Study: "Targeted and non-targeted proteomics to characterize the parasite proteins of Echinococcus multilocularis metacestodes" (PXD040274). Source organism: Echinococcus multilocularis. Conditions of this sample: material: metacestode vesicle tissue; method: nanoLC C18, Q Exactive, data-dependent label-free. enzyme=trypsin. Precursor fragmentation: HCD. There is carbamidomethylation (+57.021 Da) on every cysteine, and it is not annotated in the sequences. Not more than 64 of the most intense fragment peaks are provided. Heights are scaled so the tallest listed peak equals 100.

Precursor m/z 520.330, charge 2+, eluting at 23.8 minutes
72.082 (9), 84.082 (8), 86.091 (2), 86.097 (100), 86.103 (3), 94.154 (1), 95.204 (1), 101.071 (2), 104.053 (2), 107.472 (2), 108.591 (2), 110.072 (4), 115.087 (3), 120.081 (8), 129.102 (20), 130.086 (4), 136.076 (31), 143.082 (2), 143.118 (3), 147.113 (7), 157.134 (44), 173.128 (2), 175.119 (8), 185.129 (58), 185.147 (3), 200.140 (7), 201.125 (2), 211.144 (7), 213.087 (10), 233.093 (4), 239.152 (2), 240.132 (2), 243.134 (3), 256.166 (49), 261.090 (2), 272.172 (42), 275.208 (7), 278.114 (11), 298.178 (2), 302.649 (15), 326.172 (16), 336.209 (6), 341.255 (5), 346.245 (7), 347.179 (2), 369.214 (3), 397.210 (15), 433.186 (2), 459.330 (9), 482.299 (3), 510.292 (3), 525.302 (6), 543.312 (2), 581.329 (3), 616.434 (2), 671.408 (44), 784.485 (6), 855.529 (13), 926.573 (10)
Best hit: IAALPDIAKK, 99%
PTMs: none
Monoisotopic mass: 1038.6437 Da
Explained intensity: 71%
Bond coverage: 8 of 9
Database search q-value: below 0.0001
Protein: 60S ribosomal protein L7a (EmuJ_000887400, A0A068YD67)
Order not fixed by the main ion series: P5-D6
Fragment assignments: 84.082 -> immonium K-NH3, 86.097 -> immonium L/I, 115.087 -> internal-AA-CO, 129.102 -> y1-H2O, 130.086 -> y1-NH3, 143.082 -> internal-AA, 147.113 -> y1, 157.134 -> a2, 185.129 -> b2, 200.140 -> internal-AK, 211.144 -> internal-LP, 213.087 -> internal-PD, 256.166 -> b3, 275.208 -> y2, 326.172 -> internal-LPD, 336.209 -> y6 2+, 346.245 -> y3, 397.210 -> internal-ALPD, 459.330 -> y4, 525.302 -> internal-PDIAK, 581.329 -> b6, 671.408 -> y6, 784.485 -> y7, 855.529 -> y8, 926.573 -> y9